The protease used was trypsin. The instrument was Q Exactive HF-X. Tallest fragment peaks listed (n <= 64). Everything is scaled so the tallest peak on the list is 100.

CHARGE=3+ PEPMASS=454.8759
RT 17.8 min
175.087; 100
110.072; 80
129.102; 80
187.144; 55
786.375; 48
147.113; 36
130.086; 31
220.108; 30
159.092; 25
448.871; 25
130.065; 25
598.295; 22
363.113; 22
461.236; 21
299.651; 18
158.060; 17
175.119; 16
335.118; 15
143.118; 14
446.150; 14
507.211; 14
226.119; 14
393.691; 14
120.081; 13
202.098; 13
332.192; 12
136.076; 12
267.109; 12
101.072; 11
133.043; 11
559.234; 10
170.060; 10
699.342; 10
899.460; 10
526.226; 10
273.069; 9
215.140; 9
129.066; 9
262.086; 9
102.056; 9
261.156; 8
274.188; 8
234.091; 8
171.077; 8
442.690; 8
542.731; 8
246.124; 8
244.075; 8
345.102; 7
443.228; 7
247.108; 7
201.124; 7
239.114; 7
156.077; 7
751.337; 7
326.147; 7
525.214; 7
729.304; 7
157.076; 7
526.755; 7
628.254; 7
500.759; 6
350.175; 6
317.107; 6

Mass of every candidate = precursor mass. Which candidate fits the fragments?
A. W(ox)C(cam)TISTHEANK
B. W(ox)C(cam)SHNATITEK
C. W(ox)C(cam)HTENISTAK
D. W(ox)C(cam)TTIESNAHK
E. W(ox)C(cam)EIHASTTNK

(A)

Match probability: 90%
Peak labels:
Imm-E 102.056
Imm-H 110.072
y1-H2O+ 129.102
y1-NH3+ 130.086
Imm-C(cam) 133.043
y1+ 147.113
Imm-W 159.092
a1+ 175.087
internal TI-CO 187.144
internal IS 201.124
internal TI 215.140
internal C(cam)T-CO 234.091
internal TH 239.114
internal C(cam)T-H2O 244.075
y2+ 261.156
internal C(cam)T 262.086
internal HE 267.109
y5++ 299.651
internal STH 326.147
y3+ 332.192
a2+ 335.118
b2-H2O+ 345.102
y6++ 350.175
b2+ 363.113
y7++ 393.691
b7-H2O++ 442.690
y4-H2O+ 443.228
b3-H2O+ 446.150
p-H2O+++ 448.871
y4+ 461.236
y9++ 500.759
b8-H2O++ 507.211
b9-H2O++ 542.731
b4-H2O+ 559.234
y5+ 598.295
y6+ 699.342
y7+ 786.375
y8+ 899.460